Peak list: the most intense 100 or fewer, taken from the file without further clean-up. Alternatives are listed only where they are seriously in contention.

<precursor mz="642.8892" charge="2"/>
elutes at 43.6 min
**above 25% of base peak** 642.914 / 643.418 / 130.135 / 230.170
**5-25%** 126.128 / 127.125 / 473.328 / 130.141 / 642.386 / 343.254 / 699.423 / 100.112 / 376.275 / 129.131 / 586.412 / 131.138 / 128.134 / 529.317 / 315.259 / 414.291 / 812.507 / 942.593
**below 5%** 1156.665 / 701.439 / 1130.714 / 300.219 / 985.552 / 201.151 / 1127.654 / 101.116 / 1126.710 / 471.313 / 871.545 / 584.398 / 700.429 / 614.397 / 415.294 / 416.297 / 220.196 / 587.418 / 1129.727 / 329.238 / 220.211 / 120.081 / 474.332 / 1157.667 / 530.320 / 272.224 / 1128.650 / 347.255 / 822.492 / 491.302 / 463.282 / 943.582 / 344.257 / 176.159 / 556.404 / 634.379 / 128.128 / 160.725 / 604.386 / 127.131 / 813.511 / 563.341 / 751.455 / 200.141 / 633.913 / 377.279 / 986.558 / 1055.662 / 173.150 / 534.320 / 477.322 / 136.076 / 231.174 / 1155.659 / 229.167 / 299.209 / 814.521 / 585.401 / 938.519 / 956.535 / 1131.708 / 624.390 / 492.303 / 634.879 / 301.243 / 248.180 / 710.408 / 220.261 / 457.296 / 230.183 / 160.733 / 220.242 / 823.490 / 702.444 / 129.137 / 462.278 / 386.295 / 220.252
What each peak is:
376.275	y1
477.322	y2
624.390	y3
343.254	b1
457.296	b2
315.259	a1
634.379	p-NH3²⁺
120.081	immonium F
230.170	intact tag
126.128	reporter ion
127.125	reporter ion
127.131	reporter ion
128.128	reporter ion
128.134	reporter ion
129.131	reporter ion
129.137	reporter ion
130.135	reporter ion
130.141	reporter ion
131.138	reporter ion
231.174	intact tag+i
344.257	b1+i
377.279	y1+i
634.879	p-NH3²⁺+i
Ranked matches:
1. (tmt)-INGFFTK(tmt), high
Modifications: a TMT 6/10/11-plex tag on the N-terminus and a TMT 6/10/11-plex tag on K7 | Theoretical neutral mass: 1283.7644 Da | Mass error: -0.4 ppm | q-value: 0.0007 | Protein match: Formate dehydrogenase-N subunit alpha (fdnG, A0ABX6NIA5) | Species: Oceanidesulfovibrio marinus | Precursor neutral mass: 1283.764 Da | Residues the ladder does not order: G3-F4
Probable co-eluting peptide: (tmt)-IAGIDLPK(tmt), charge 2, m/z 642.92; its peaks: b2 414.291, b3 471.313, y2 473.328, b4 584.398, y3 586.412, b5 699.423, y4 701.439, b6 812.507, y5 814.521, y6 871.545

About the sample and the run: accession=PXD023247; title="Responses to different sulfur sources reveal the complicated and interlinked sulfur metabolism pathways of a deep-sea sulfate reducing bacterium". Species: Oceanidesulfovibrio marinus. Recorded for this sample: run type: fraction series; strain: CS1; material: cells. Digest: trypsin. Mass spectrometer: Q Exactive Plus. Fragmentation method: HCD.